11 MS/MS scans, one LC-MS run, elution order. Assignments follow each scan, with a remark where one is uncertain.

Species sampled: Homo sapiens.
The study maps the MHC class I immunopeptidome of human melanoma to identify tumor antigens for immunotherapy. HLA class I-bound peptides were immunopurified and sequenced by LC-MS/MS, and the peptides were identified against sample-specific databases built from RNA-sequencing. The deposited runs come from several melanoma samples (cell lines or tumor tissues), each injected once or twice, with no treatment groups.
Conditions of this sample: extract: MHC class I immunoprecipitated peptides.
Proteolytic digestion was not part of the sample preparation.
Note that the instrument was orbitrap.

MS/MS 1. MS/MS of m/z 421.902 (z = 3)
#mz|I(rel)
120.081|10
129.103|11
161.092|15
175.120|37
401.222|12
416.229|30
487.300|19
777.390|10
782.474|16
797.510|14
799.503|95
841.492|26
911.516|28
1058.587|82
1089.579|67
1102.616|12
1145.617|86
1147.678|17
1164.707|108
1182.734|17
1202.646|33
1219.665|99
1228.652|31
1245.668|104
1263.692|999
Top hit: TSFERRPSKR [90%]
Elemental formula: C53H90N20O16
Ions assigned: 120.081 = immonium F, 161.092 = a2, 175.120 = y1, 416.229 = precursor-NH3³⁺, 487.300 = y4, 782.474 = y6-NH3, 799.503 = y6, 911.516 = y7-NH3, 1058.587 = y8-NH3, 1089.579 = b9, 1145.617 = y9-NH3, 1263.692 = precursor

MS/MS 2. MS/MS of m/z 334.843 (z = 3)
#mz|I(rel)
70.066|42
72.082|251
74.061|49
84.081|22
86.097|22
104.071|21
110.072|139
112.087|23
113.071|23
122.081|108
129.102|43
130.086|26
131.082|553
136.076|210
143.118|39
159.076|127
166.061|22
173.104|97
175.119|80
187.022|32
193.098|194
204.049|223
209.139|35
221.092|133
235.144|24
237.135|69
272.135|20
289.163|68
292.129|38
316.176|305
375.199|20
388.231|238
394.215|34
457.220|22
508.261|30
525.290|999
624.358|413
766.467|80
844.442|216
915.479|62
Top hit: SAGYVHVNR [99%]
Elemental formula: C43H67N15O13
Ions assigned: 72.082 = immonium V, 110.072 = immonium H, 112.087 = immonium R-NH3, 131.082 = a2, 136.076 = immonium Y, 159.076 = b2, 175.119 = y1, 193.098 = int. GY-CO, 209.139 = int. VH-CO, 221.092 = int. GY, 237.135 = int. VH, 272.135 = y2-NH3, 289.163 = y2, 292.129 = int. AGY, 388.231 = y3, 394.215 = y6²⁺, 457.220 = int. GYVH, 508.261 = y4-NH3, 525.290 = y4, 624.358 = y5, 844.442 = y7, 915.479 = y8

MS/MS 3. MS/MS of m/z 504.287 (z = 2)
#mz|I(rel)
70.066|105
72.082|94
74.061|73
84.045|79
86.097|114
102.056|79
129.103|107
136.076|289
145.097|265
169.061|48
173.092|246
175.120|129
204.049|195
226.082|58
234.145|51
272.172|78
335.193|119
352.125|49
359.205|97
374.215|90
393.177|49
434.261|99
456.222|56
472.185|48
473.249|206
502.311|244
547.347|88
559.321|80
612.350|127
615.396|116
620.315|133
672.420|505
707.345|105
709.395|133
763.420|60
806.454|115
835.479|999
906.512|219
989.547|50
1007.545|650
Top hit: TAYGIKAQR [99%]
Elemental formula: C44H74N14O13
Ions assigned: 74.061 = a1, 84.045 = immonium Q-NH3, 86.097 = immonium L/I, 136.076 = immonium Y, 145.097 = a2, 173.092 = b2, 175.120 = y1, 374.215 = y3, 393.177 = b4, 502.311 = y4, 615.396 = y5, 672.420 = y6, 835.479 = y7, 906.512 = y8

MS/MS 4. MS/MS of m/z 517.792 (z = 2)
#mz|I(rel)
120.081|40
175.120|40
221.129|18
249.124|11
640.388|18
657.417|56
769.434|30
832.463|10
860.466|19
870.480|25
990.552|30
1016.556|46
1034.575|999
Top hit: FTEGRVVAR [90%]
Elemental formula: C45H75N15O13
Ions assigned: 120.081 = immonium F, 175.120 = y1, 221.129 = a2, 249.124 = b2, 640.388 = y6-NH3, 657.417 = y6, 769.434 = y7-NH3, 832.463 = a8, 860.466 = b8, 870.480 = y8-NH3, 1034.575 = precursor

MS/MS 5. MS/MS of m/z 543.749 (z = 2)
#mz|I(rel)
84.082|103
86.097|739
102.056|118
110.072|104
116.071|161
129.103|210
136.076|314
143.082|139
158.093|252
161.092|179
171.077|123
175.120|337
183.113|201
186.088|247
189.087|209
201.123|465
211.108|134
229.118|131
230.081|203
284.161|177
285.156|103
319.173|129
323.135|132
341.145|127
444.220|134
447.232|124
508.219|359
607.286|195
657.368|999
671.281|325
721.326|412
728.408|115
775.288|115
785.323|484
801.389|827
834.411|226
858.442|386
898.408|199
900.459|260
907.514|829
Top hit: STLNYGM(ox)ER [99%]
Elemental formula: C44H71N13O17S
Ions assigned: 86.097 = immonium L/I, 102.056 = immonium E, 136.076 = immonium Y, 158.093 = y1-NH3, 161.092 = a2, 171.077 = b2-H2O, 175.120 = y1, 189.087 = b2, 284.161 = b3-H2O, 444.220 = y4-CH4SO, 508.219 = y4, 607.286 = y5-CH4SO, 671.281 = y5, 721.326 = y6-CH4SO, 785.323 = y6, 834.411 = y7-CH4SO, 898.408 = y7

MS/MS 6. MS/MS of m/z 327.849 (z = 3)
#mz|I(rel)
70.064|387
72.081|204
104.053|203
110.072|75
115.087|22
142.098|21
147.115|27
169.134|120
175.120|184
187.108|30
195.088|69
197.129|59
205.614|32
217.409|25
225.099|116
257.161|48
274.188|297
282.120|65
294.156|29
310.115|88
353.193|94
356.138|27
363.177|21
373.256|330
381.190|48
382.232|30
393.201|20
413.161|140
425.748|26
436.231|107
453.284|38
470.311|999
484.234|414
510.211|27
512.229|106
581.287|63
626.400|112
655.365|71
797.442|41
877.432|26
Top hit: MSHGVPVVR [99%]
Elemental formula: C42H72N14O11S
Ions assigned: 70.064 = immonium P, 72.081 = immonium V, 104.053 = immonium M, 110.072 = immonium H, 169.134 = int. VP-CO, 175.120 = y1, 195.088 = int. HG, 197.129 = int. VP, 225.099 = int. SH, 257.161 = y2-NH3, 274.188 = y2, 282.120 = int. SHG, 294.156 = int. HGV, 356.138 = b3, 373.256 = y3, 381.190 = int. SHGV, 382.232 = y7²⁺, 413.161 = b4, 425.748 = y8²⁺, 453.284 = y4-NH3, 470.311 = y4, 484.234 = a5, 512.229 = b5, 626.400 = y6

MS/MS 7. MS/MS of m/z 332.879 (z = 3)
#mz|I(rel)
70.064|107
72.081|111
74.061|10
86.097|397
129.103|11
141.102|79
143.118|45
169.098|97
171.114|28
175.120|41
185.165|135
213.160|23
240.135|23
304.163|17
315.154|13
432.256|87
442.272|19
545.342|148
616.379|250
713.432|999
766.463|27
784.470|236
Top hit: LVAPAIKER [99%]
Elemental formula: C45H81N13O12
Ions assigned: 70.064 = immonium P, 72.081 = immonium V, 86.097 = immonium L/I, 141.102 = int. AP-CO, 143.118 = int. VA-CO, 169.098 = int. AP, 171.114 = int. VA, 175.120 = y1, 185.165 = a2, 213.160 = b2, 240.135 = int. APA, 304.163 = y2, 432.256 = y3, 442.272 = y8²⁺, 545.342 = y4, 616.379 = y5, 713.432 = y6, 766.463 = y7-H2O, 784.470 = y7

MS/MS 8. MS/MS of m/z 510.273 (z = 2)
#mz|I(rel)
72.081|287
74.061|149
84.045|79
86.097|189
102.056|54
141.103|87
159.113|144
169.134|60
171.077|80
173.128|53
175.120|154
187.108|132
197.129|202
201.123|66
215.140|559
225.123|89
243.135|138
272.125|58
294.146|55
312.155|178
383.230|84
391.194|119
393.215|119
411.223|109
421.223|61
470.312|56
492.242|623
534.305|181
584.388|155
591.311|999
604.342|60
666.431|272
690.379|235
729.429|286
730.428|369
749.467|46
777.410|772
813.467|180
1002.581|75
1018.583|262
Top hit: ELSVVTSER [99%]
Elemental formula: C42H74N12O17
Ions assigned: 72.081 = immonium V, 74.061 = immonium T, 84.045 = immonium E-H2O, 86.097 = immonium L/I, 102.056 = a1, 159.113 = int. SV-CO, 173.128 = int. LS-CO, 175.120 = y1, 187.108 = int. SV, 201.123 = int. LS, 215.140 = a2, 225.123 = b2-H2O, 243.135 = b2, 312.155 = b3-H2O, 391.194 = y3, 411.223 = b4-H2O, 492.242 = y4, 591.311 = y5, 690.379 = y6, 777.410 = y7

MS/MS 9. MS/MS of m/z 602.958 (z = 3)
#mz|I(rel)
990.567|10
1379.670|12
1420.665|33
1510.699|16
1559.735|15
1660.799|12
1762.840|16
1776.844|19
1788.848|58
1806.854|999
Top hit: (ac)-STRSVSSSSYRRMFGG [60%]
Ions assigned: 1379.670 = b12-NH3, 1420.665 = y13, 1510.699 = b13-NH3, 1559.735 = y14-NH3, 1660.799 = y15-NH3, 1806.854 = precursor

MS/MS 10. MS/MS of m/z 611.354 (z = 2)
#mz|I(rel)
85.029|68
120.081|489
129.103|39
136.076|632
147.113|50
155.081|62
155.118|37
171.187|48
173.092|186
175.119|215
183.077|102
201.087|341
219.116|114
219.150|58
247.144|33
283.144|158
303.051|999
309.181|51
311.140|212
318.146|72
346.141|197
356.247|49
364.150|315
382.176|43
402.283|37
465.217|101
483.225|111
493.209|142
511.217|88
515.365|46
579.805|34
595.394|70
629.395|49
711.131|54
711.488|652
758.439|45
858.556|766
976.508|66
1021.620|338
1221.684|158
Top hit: EAYFVPLVKR [99%]
Elemental formula: C59H92N14O14
Ions assigned: 120.081 = immonium F, 136.076 = immonium Y, 173.092 = a2, 175.119 = y1, 183.077 = b2-H2O, 201.087 = b2, 219.150 = int. FV-CO, 247.144 = int. FV, 283.144 = int. YF-CO, 311.140 = int. YF, 346.141 = b3-H2O, 356.247 = y6²⁺, 364.150 = b3, 382.176 = int. AYF, 402.283 = y3, 483.225 = a4, 493.209 = b4-H2O, 511.217 = b4, 515.365 = y4, 595.394 = y5-NH3, 711.488 = y6, 858.556 = y7, 1021.620 = y8

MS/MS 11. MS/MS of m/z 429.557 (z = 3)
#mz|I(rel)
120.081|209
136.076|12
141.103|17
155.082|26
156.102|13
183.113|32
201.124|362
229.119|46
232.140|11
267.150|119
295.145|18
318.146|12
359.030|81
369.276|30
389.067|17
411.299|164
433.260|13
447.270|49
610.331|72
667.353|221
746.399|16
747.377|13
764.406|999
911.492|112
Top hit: DLFFPGYSKGR [99%]
Elemental formula: C61H87N15O16
Ions assigned: 120.081 = immonium F, 136.076 = immonium Y, 155.082 = int. PG, 201.124 = a2, 229.119 = b2, 232.140 = y2, 267.150 = int. FF-CO, 295.145 = int. FF, 318.146 = int. PGY, 447.270 = y4, 610.331 = y5, 667.353 = y6, 746.399 = y7-H2O, 747.377 = y7-NH3, 764.406 = y7